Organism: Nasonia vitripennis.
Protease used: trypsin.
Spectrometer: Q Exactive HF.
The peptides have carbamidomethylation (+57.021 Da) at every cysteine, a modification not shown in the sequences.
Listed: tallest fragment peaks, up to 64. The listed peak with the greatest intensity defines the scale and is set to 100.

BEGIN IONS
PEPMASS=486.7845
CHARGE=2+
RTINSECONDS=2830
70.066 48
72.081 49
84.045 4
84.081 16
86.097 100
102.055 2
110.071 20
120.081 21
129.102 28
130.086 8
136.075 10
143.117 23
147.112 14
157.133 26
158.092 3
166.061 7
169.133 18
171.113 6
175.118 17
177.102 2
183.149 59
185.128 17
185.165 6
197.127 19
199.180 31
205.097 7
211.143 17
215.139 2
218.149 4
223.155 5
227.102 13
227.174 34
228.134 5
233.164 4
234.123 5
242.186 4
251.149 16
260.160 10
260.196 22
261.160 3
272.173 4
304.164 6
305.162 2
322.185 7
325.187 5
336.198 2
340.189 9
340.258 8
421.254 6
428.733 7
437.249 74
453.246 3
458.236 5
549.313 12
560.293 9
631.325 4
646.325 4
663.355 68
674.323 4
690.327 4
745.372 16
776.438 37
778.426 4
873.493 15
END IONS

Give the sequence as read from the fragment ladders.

Precursor neutral mass is 971.554 Da (m/z 486.7845, charge state 2+).

y series, C-terminal end first, starting from the mass of water plus a proton (19.018):
y1 175.118: +156.100 = R
y2 322.185: +147.067 = F
y3 421.254: +99.069 = V
y4 549.313: +128.059 = Q
y5 663.355: +114.042 = N
y6 776.438: +113.083 = L/I
y7 873.493: +97.055 = P
The last y ion falls 99.07 short of MH+, which corresponds to V

Record: peptide VPINQVFR, matched; mass 971.555 Da, calculated. The masses do not tell L from I, so that choice is not read from the ladders.

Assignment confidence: 99%
Fragment annotation:
175.118 y1
322.185 y2
421.254 y3
549.313 y4
663.355 y5
776.438 y6
873.493 y7
437.249 y7^2+
197.127 b2
158.092 y1-NH3
305.162 y2-NH3
646.325 y5-NH3
428.733 y7-NH3^2+
169.133 a2
183.149 int. PI-CO
211.143 int. PI
228.134 int. IN
325.187 int. PIN
453.246 int. PINQ
70.066 imm. P
72.081 imm. V
84.045 imm. Q-NH3
86.097 imm. L/I
120.081 imm. F